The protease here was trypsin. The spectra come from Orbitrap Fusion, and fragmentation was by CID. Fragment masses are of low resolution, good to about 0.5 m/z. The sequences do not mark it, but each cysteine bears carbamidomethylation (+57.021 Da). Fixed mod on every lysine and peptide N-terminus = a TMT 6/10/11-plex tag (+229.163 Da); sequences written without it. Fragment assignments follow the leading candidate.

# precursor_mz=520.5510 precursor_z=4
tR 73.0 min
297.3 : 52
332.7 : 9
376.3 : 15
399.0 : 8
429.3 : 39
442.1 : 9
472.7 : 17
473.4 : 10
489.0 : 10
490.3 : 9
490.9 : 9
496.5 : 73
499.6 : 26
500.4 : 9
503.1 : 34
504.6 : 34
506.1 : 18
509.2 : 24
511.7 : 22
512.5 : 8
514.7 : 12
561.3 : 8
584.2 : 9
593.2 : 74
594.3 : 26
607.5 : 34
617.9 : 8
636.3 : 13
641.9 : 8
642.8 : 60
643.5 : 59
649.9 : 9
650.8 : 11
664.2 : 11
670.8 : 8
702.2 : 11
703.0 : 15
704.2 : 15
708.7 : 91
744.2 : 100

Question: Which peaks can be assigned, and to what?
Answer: 399.0 y3, 593.2 y5, 297.3 y5++, 664.2 y6, 607.5 b7++, 642.8 b8++, 708.7 b9++, 744.2 b10++, 332.7 y6++ or y9+++, 594.3 y5 isotope

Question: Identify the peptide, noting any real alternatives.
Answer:
1. LKLDVGEAMAPPSHR, probability 99%